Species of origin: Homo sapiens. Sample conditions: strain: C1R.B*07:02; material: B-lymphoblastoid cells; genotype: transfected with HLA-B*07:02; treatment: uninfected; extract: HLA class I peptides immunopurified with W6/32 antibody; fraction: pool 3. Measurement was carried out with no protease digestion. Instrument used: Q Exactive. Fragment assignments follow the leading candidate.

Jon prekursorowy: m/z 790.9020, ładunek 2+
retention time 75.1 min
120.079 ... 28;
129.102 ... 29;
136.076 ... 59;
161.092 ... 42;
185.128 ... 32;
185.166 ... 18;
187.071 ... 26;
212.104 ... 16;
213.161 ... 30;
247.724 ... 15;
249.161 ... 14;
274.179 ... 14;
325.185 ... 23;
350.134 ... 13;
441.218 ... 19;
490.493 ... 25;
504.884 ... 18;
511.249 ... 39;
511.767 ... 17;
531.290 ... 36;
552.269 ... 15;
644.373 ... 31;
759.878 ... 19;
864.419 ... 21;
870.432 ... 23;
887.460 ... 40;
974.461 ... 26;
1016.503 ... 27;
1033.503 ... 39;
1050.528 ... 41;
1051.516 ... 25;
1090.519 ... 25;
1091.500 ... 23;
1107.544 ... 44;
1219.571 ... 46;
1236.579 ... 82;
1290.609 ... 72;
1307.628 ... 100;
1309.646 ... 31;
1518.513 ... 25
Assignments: immonium F at 120.079; immonium Y at 136.076; y2 at 161.092; AL internal at 185.128; a2 at 185.166; GE internal at 187.071; b2 at 213.161; y3 at 274.179; YGE internal at 350.134; b5 at 531.290; b6 at 644.373; b8-NH3 at 870.432; b8 at 887.460; b9-NH3 at 1033.503; b9 at 1050.528; b10-NH3 at 1090.519; b10 at 1107.544; b11-NH3 at 1219.571; b11 at 1236.579; b12-NH3 at 1290.609; b12 at 1307.628
First choice: IVGNFLENYGEALAA [0.99]
Molecular formula: C72H109N17O23
Mass error: +0.8 ppm
Matched intensity: 66%
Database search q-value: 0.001
Protein match: Solute carrier family 12 member 6 (SLC12A6, Q9UHW9)
Protein positions: 796-810
Taxon: Homo sapiens
Precursor neutral mass: 1579.789 Da